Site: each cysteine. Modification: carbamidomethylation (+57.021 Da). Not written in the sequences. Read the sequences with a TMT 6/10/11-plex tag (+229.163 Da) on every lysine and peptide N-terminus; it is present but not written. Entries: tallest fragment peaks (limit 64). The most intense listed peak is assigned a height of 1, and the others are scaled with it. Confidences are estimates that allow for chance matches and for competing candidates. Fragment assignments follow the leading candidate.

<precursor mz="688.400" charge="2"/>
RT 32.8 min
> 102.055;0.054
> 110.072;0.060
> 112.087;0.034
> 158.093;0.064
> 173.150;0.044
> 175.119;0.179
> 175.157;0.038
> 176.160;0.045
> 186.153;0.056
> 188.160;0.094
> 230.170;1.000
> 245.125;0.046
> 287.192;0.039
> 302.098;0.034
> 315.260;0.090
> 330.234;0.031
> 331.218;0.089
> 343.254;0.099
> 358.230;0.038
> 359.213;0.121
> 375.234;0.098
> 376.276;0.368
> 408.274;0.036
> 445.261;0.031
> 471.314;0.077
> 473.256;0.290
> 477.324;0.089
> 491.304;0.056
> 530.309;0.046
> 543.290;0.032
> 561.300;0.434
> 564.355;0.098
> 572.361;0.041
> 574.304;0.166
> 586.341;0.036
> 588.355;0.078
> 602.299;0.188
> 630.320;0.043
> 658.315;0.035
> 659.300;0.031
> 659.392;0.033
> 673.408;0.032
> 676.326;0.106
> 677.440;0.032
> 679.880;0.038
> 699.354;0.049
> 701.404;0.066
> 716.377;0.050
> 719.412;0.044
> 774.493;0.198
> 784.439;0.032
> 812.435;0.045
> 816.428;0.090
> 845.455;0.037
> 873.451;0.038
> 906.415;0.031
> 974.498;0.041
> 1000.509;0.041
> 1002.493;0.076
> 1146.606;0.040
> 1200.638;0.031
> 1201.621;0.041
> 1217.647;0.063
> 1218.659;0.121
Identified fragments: 376.276 (y1+), 477.324 (y2+), 564.355 (y3+), 677.440 (y4+), 774.493 (y5+), 359.213 (b1+), 473.256 (b2+), 602.299 (b3+), 699.354 (b4+), 812.435 (b5+), 1000.509 (b7+), 331.218 (a1+), 445.261 (a2+), 574.304 (a3+), 784.439 (a5+), 679.880 (precursor-NH3++), 102.055 (immonium E), 230.170 (tag ion)
Peptide call: ENEPLSTK
Reliability: 0.99
Modifications: only the fixed ones | Chemical formula: C54[13C]8H104N12[15N]2O20 | Calculated monoisotopic mass: 1374.7760 Da | Explained intensity: 50% | Cleavages seen: 7 of 7 | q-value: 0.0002 | Protein: Titin (Ttn, A2ASS6) | Protein's organism: Mus musculus | Measured neutral mass: 1374.785 Da

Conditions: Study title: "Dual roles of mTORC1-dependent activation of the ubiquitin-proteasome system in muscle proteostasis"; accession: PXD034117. The analysed material came from Mus musculus. Conditions of this sample: material: skeletal muscle. Proteins were proteolysed with trypsin. Measured on Q Exactive HF.